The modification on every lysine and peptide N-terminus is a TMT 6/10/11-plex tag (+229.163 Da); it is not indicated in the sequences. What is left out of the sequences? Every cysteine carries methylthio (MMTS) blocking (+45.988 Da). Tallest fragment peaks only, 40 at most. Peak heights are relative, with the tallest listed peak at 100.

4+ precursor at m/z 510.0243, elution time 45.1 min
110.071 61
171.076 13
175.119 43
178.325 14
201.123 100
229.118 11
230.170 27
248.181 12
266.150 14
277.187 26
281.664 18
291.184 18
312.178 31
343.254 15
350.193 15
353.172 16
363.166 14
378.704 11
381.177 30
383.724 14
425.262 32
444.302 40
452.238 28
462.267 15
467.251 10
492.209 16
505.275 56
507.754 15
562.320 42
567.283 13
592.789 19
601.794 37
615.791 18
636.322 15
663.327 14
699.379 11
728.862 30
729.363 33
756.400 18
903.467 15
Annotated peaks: imm H (110.071); y8²⁺ (505.275); y1 (175.119); b2 (444.302); y12²⁺ M+1 (729.363); y12²⁺ (728.862); intact tag (230.170); b3²⁺ (291.184); y10²⁺ (636.322); y4 (462.267); b1 (343.254); b5²⁺ (383.724)
Putative IDs: {"ITHGQFDERYVLSSR": 0.99}
Modifications: only the fixed ones
Chemical formula: C87[13C]4H142N25[15N]O27
Theoretical neutral mass: 2036.0642 Da
Mass error: +1.9 ppm
Bond coverage: 7 of 14
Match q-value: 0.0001
Protein's organism: Mus musculus
Measured neutral mass: 2036.068 Da

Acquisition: Sample: Mus musculus. The sample: strain: C57BL/6J; material: quadriceps muscle; extract: TiO2 phosphopeptide enrichment (acetyl-lysine flow-through); sex: male; mixed groups: young, aged, aged + Corylin, pooled reference. Proteolysis: trypsin. The instrument used was Orbitrap Fusion Lumos.